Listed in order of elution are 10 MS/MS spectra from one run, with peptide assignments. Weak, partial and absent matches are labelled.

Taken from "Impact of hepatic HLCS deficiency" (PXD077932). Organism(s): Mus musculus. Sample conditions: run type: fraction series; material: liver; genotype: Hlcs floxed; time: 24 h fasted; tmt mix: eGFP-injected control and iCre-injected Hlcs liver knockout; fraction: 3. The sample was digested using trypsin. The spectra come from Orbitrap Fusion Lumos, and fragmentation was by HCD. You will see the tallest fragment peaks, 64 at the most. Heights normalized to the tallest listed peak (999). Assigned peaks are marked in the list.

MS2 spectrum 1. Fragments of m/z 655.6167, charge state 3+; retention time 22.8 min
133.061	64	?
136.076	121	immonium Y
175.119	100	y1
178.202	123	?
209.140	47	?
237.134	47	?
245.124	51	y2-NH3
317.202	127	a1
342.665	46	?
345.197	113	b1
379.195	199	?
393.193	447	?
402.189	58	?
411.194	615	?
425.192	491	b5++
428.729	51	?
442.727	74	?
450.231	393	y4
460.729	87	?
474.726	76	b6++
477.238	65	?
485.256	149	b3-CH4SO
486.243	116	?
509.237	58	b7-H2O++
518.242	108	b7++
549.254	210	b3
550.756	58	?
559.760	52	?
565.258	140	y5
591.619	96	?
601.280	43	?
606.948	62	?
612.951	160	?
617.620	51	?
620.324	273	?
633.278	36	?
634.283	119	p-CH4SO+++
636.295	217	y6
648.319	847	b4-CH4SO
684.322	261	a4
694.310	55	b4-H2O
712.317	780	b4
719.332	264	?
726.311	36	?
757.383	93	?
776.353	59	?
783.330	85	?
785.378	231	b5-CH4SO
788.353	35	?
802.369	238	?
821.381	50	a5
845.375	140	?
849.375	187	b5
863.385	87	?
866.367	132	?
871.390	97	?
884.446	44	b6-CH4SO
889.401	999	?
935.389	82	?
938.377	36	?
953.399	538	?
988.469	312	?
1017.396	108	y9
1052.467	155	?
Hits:
#1 (tmt)-DM(ox)GYHVSM(diox)MADSTSR [55%]
#2 (tmt)-DM(ox)GYHVSMM(diox)ADSTSR [35%]

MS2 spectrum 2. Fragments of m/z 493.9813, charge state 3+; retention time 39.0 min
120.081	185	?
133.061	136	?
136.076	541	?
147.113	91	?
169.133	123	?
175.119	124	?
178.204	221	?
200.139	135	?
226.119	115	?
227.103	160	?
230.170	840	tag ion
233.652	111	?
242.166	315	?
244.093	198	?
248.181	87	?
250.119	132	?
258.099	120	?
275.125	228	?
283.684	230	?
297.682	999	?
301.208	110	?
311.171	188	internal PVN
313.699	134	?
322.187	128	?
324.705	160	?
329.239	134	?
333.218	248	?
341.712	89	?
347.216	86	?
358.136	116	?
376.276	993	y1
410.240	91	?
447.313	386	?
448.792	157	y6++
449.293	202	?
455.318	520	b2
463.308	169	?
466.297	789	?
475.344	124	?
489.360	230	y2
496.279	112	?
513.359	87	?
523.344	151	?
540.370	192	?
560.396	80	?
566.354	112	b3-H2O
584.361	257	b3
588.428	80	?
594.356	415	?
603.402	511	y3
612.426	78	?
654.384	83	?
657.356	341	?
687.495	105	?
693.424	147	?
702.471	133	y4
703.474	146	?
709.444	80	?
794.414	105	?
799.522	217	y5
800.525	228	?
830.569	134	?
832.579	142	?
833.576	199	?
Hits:
#1 K(tmt)PEPPVNLK(tmt) [98%]
Monoisotopic mass: 1478.9226 Da
Precursor error: -0.4 ppm
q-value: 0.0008

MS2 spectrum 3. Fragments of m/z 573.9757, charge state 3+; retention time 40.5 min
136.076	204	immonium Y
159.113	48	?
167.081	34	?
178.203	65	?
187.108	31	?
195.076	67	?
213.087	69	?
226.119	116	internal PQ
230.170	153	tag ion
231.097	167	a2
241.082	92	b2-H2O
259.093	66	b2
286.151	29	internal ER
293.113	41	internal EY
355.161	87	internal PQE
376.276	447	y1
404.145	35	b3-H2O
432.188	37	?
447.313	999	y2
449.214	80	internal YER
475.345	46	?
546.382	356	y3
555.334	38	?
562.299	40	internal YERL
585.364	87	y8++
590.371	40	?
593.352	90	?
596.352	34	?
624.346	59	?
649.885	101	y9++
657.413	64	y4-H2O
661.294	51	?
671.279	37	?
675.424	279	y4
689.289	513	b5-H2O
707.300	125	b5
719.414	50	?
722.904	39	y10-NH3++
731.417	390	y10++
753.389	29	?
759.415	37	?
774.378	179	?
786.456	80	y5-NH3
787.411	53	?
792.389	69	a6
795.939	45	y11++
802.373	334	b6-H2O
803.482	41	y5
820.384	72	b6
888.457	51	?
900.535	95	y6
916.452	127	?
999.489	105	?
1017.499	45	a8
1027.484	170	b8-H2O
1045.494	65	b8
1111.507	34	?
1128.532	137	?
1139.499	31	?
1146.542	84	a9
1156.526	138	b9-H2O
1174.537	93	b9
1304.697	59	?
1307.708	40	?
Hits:
#1 EEYERLPQEVAK(tmt) [99%]
Monoisotopic mass: 1718.9042 Da
Precursor error: +0.6 ppm
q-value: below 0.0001

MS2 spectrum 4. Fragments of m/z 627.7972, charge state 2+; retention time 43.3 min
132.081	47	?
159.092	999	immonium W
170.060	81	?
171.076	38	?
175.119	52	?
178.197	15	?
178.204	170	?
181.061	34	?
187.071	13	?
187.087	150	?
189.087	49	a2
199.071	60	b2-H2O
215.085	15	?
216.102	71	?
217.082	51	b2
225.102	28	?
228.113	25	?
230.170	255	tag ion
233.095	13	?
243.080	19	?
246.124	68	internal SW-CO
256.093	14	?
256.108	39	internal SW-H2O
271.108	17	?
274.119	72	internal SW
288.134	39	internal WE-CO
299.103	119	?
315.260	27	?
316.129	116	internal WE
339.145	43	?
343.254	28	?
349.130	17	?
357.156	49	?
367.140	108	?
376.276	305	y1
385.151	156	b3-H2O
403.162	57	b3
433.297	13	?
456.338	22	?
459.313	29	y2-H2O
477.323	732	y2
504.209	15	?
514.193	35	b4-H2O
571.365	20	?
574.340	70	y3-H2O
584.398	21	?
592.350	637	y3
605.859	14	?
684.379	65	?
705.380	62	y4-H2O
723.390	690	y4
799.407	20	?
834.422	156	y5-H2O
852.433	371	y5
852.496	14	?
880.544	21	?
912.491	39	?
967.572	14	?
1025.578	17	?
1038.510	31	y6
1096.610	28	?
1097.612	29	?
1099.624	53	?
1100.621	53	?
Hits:
#1 ESWEMDTK(tmt) [99%]
Monoisotopic mass: 1253.5801 Da
Precursor error: -0.2 ppm
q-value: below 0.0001

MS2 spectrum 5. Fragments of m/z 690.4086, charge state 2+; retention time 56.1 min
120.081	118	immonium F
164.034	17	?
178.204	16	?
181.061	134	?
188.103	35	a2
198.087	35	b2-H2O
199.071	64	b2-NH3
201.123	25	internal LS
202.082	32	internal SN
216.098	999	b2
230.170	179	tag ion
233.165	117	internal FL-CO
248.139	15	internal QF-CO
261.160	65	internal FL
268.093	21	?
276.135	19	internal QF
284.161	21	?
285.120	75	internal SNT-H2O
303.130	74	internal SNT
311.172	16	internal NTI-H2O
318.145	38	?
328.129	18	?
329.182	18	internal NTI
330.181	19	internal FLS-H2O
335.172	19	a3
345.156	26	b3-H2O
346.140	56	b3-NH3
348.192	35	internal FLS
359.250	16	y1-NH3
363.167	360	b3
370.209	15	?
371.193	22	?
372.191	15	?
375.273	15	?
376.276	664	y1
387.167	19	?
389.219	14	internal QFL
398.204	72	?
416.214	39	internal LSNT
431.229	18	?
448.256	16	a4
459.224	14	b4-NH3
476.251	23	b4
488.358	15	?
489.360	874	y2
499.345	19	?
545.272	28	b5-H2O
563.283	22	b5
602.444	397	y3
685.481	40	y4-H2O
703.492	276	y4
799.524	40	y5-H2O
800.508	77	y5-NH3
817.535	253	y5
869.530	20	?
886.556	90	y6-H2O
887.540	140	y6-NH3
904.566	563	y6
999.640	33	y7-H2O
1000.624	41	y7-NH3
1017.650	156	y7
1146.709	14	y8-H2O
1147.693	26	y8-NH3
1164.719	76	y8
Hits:
#1 SQFLSNTIIK(tmt) [99%]
Monoisotopic mass: 1378.8023 Da
Precursor error: +0.2 ppm
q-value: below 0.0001

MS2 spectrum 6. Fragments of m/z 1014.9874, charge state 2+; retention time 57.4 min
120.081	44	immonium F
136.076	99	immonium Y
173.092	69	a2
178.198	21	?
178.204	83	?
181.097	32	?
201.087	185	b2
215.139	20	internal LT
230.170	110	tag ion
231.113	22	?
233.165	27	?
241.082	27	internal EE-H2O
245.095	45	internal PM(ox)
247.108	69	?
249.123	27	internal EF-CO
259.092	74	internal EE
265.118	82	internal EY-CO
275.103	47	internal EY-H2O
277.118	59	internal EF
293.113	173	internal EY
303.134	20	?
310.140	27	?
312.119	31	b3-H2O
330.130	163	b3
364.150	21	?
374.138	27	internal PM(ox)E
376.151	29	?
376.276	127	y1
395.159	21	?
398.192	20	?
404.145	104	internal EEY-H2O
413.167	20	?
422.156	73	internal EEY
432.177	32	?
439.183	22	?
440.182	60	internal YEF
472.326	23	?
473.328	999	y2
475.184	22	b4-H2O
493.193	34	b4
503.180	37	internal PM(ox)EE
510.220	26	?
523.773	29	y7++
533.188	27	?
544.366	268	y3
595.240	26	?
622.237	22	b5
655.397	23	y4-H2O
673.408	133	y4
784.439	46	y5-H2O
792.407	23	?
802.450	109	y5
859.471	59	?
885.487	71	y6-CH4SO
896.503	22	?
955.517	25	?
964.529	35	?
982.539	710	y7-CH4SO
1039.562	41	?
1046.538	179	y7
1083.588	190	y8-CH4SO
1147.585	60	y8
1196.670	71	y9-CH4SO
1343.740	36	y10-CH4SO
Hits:
#1 AEEYEFLTPM(ox)EEAPK(tmt) [95%]
Monoisotopic mass: 2027.9601 Da
Precursor error: +0.1 ppm
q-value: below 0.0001

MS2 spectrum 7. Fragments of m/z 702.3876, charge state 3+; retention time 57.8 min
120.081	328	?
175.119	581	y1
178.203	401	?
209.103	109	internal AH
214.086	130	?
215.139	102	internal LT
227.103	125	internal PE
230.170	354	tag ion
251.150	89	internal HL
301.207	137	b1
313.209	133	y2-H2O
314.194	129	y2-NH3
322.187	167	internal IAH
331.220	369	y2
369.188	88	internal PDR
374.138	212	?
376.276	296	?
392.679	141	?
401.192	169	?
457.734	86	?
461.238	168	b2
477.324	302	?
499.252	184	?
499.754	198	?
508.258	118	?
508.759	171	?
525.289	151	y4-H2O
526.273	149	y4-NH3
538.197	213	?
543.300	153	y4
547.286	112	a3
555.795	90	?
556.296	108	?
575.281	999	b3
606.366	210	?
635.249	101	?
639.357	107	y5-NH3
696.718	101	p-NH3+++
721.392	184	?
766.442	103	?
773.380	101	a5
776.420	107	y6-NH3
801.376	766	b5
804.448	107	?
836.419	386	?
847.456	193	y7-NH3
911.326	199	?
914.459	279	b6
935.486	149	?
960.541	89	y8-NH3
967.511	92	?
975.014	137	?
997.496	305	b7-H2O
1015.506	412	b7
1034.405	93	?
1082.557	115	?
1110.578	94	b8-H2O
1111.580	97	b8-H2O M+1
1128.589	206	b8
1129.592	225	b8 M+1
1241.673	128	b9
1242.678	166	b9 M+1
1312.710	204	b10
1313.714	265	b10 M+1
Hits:
#1 (tmt)-AC(cam)NPELTLIAHLPDRR [99%]
Monoisotopic mass: 2104.1414 Da
Precursor error: -0.2 ppm
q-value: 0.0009
Peptide ends: one end was not made by the enzyme

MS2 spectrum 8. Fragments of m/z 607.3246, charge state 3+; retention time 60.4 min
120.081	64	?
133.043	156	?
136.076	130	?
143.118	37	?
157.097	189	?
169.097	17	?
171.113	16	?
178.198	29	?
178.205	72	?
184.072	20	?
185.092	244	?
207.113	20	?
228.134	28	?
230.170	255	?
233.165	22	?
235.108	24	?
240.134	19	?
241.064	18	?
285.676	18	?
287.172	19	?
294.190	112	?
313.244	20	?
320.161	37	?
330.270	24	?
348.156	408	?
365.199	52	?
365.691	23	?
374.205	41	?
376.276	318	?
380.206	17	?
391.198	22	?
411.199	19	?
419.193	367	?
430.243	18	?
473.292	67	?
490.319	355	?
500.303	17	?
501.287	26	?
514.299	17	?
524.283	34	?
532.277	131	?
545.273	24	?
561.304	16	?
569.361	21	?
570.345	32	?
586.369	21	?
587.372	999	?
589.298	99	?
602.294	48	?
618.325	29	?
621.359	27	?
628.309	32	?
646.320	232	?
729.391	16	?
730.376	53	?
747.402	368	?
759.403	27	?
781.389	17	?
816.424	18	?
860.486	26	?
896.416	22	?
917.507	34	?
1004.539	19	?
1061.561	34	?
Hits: unknown

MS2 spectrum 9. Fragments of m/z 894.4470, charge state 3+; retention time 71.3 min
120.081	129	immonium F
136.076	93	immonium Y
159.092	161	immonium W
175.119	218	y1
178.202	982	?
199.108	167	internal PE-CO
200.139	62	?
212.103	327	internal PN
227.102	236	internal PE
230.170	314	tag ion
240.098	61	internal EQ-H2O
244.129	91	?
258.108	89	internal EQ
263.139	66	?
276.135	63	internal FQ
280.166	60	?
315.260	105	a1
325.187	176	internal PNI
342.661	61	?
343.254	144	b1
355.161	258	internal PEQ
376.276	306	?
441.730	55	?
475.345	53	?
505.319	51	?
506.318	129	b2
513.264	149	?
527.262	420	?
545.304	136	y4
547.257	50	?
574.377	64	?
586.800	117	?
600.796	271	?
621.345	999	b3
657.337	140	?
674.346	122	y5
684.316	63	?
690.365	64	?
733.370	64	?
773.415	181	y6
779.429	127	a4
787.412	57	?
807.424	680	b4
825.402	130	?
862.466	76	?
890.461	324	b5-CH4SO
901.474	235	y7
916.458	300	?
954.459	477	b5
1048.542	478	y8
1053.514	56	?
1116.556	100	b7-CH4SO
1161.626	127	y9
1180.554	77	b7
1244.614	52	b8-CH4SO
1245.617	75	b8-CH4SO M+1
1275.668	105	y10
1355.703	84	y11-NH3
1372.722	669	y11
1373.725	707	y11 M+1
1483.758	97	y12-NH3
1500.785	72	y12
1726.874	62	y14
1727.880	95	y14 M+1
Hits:
#1 (tmt)-IYDWM(ox)PEQPNIFQVEQLER via the M+1 peak [99%]
Monoisotopic mass: 2679.3206 Da
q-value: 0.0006

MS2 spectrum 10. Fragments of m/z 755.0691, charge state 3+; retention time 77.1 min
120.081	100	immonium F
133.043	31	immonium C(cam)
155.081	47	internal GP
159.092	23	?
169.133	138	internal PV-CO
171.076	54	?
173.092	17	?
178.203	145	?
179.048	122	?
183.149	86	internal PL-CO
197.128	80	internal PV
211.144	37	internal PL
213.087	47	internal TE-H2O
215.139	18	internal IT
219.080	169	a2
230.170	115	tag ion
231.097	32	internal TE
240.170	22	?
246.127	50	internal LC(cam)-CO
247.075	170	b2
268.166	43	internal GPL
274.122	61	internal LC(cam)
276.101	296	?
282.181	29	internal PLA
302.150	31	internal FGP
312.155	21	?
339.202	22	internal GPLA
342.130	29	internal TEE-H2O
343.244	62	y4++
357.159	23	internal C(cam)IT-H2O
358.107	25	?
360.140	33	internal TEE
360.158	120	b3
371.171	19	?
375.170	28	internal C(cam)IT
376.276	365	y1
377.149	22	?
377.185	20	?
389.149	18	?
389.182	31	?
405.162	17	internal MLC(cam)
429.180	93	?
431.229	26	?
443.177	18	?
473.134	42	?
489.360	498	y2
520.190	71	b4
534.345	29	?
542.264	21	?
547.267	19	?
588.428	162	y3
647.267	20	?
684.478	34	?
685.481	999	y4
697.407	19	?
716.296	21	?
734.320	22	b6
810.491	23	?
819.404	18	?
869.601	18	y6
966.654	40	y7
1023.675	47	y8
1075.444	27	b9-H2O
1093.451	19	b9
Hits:
#1 DMLC(cam)ITEETFGPLAPVIK(tmt) [99%]
Monoisotopic mass: 2262.1843 Da
Precursor error: +0.5 ppm
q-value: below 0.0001